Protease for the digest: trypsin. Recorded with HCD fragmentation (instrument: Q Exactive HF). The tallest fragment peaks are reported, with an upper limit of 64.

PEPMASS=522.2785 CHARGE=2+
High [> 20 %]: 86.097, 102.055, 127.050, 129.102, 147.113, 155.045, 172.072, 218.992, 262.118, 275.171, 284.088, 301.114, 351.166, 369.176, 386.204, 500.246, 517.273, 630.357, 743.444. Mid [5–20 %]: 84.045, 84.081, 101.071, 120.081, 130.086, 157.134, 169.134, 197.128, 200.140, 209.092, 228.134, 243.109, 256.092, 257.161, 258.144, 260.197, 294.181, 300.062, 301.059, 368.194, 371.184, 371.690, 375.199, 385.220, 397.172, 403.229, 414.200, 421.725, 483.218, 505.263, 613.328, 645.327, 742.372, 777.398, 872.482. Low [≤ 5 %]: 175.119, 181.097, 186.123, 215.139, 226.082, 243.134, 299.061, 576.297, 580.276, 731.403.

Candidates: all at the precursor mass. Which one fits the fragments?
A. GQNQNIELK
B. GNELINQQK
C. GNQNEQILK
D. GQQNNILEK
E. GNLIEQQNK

Answer: B, GNELINQQK.

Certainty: 99%
Ion assignments:
147.113	y1 +K
275.171	y2 +Q
403.229	y3 +Q
517.273	y4 +N
630.357	y5 +I
743.444	y6 +L
872.482	y7 +E
172.072	b2 +GN
301.114	b3 +E
414.200	b4 +L
129.102	y1-18
130.086	y1-17
257.161	y2-18
258.144	y2-17
385.220	y3-18
386.204	y3-17
500.246	y4-17
613.328	y5-17
155.045	b2-17
284.088	b3-17
397.172	b4-17
200.140	int IN-28
215.139	int EL-28
228.134	int IN
243.109	int NQ
243.134	int EL
84.045	imm(E-18)
84.081	imm(K-17)
86.097	imm(L/I)
101.071	imm(Q)
102.055	imm(E)